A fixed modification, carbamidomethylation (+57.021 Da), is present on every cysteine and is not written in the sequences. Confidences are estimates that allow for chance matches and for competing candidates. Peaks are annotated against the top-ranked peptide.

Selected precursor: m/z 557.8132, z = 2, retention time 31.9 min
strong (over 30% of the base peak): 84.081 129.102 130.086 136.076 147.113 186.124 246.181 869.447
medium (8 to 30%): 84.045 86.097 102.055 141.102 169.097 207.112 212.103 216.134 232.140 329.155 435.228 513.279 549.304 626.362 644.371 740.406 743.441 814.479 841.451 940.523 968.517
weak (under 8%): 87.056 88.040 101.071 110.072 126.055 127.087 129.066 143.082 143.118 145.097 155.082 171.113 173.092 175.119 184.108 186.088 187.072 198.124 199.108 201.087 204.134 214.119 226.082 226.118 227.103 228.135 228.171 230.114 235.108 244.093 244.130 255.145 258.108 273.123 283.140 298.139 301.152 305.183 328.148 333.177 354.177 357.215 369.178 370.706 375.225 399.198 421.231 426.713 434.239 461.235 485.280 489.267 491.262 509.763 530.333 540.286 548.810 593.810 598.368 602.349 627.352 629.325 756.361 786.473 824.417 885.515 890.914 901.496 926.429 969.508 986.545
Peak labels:
147.113,y1
246.181,y2
530.333,y5
644.371,y6
743.441,y7
814.479,y8
885.515,y9
129.066,b2
230.114,b3
301.152,b4
869.447,b10
968.517,b11
129.102,y1-H2O
130.086,y1-NH3
228.171,y2-H2O
627.352,y6-NH3
212.103,b3-H2O
283.140,b4-H2O
354.177,b5-H2O
101.071,a2
841.451,a10
940.523,a11
548.810,parent-H2O++
549.304,parent-NH3++
226.118,ATA-H2O internal
244.130,ATA internal
399.198,VNAN internal
84.081,imm(K-NH3)
87.056,imm(N)
Peptide call: GATAAVNANVVK
ID confidence: 99%
Lower-ranked matches: none close
Formula: C47H83N15O16
Theoretical neutral mass: 1113.6142 Da
Error: -2.1 ppm
Bonds covered: 8 of 11
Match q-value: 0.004
Measured neutral mass: 1113.612 Da
Residues whose order the peaks leave open: G1-A2, A8-V10

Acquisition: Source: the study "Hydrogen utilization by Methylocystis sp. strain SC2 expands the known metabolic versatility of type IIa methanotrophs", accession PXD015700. Source organism: Methylocystis hydrogenophila. The study tests whether the type IIa methanotroph Methylocystis sp. strain SC2 can use hydrogen together with methane to raise biomass and protein yield. Cultures were grown at different CH4/O2 ratios with or without added H2, and their proteomes were compared by label-free proteomics. Sample conditions: strain: SC2; material: cells. Proteins were cut into peptides with trypsin. Instrument of acquisition: Q Exactive.